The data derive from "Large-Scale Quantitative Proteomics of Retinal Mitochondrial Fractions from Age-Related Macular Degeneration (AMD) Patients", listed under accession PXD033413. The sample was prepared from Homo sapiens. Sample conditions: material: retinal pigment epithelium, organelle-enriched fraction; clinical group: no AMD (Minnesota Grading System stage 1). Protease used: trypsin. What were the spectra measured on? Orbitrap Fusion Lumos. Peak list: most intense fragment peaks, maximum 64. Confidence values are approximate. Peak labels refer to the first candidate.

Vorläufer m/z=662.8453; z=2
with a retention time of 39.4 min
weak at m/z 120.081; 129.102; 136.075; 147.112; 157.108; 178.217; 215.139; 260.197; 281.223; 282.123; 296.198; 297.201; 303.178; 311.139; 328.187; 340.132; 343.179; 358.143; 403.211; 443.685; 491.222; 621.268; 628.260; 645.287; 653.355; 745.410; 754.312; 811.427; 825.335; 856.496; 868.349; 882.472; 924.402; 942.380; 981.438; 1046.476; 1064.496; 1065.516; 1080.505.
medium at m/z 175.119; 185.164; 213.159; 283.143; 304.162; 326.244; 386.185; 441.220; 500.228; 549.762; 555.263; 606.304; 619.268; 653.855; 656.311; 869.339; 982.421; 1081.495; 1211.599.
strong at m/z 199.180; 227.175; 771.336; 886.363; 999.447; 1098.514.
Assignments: 175.12 = y1, 304.16 = y2, 441.22 = y3, 555.26 = y4, 656.31 = y5, 771.34 = y6, 886.36 = y7, 443.69 = y7^2+, 999.45 = y8, 500.23 = y8^2+, 1098.51 = y9, 549.76 = y9^2+, 1211.60 = y10, 606.30 = y10^2+, 227.18 = b2, 326.24 = b3, 157.11 = y1-H2O, 754.31 = y6-NH3, 868.35 = y7-H2O, 869.34 = y7-NH3, 981.44 = y8-H2O, 982.42 = y8-NH3, 491.22 = y8-H2O^2+, 1080.51 = y9-H2O, 1081.50 = y9-NH3, 199.18 = a2, 185.16 = internal LV-CO, 213.16 = internal LV, 328.19 = internal VLD
Likeliest peptide: ILVLDDTNHER
Probability correct: 0.99
Modifications: none
Mass error: -1.7 ppm
From protein: 2',3'-cyclic-nucleotide 3'-phosphodiesterase (CNP, P09543)
Residues: 118-128
Taxon: Homo sapiens
Precursor neutral mass: 1323.676 Da